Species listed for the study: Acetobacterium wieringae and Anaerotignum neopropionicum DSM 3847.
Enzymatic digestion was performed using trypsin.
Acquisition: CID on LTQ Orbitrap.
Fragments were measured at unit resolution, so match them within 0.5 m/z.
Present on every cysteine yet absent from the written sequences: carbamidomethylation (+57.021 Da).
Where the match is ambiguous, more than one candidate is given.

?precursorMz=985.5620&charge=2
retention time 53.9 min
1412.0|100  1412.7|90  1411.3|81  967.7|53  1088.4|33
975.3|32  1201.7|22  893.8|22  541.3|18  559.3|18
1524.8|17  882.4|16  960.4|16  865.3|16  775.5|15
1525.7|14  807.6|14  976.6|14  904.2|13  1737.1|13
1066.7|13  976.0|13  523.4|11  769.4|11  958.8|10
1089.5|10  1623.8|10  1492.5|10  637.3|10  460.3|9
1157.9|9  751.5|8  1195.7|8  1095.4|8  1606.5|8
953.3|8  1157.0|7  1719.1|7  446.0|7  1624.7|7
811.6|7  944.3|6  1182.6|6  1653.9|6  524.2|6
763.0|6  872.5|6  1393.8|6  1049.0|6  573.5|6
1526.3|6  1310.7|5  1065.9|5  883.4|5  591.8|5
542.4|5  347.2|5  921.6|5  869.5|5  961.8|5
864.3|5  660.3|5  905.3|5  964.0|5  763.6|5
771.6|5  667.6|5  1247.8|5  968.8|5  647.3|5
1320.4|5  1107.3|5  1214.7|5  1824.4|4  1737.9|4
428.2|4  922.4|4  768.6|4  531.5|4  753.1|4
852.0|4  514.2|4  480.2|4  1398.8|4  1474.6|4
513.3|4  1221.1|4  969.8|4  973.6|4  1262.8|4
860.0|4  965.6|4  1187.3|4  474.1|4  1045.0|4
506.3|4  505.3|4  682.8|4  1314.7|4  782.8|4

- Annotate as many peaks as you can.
  y3 = 347.2 | b4-H2O = 428.2 | y4 = 460.3 | b5-H2O = 541.3 | b5 = 559.3 | y5 = 573.5 | y6 = 660.3 | b7-H2O = 751.5 | y14^2 = 763.0 | b7 = 769.4 | y7 = 775.5 | b8-NH3 = 865.3 | b8 = 882.4 | b8 isotope = 883.4 | y9 = 975.3 | precursor-H2O^2 = 976.6 | b10 = 1066.7 | y10 = 1088.4 | y10 isotope = 1089.5 | b11 = 1195.7 | y11 = 1201.7 | b12 = 1310.7 | y12 = 1314.7 | y13-H2O = 1393.8 | y13 = 1412.0 | y14 = 1524.8 | y14 isotope = 1525.7 | b15 = 1623.8 | b15 isotope = 1624.7 | y15 = 1653.9 | b16 or y16-H2O = 1737.1

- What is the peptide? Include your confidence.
  NTTELPIILAEDSILLSK
Est. probability: 99%